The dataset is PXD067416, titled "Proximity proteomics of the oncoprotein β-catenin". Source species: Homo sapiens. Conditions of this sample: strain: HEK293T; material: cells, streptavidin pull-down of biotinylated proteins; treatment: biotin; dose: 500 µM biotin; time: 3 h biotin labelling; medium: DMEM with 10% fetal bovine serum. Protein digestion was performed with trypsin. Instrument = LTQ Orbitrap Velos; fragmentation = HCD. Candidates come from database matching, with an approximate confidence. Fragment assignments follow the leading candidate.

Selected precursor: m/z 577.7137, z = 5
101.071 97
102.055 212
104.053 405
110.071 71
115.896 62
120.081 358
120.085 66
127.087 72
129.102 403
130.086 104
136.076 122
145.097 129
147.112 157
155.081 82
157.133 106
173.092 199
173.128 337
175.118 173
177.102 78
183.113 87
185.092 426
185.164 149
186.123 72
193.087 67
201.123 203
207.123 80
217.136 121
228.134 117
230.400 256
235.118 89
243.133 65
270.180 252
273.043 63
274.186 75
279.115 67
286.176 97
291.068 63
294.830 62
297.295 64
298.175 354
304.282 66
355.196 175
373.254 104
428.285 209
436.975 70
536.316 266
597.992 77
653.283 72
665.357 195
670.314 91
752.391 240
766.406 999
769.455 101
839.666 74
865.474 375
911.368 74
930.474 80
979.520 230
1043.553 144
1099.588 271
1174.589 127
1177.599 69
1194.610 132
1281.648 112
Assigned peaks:
mz,ion
104.053,imm M
129.102,y1-H2O
865.474,y8
1099.588,y10
752.391,y7
102.055,imm E
201.123,y2-NH3
147.112,y1
1043.553,b9
145.097,y3^2
1174.589,b10
136.076,imm Y
228.134,b2
130.086,y1-NH3
286.176,internal-TAL
930.474,b8
110.071,imm H
Possible identities:
- INKLMNESLMLVTALNPHIGYDKAAK, probability 90%
Molecular formula: C128H214N34O37S2; Precursor mass error: -1.0 ppm; Intensity explained: 31%; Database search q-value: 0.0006; Protein's organism: Homo sapiens; Measured neutral mass: 2883.532 Da; Stretches of unproven order: I1-N2, K3-S8, L11-N16, P17-H18, G20-K23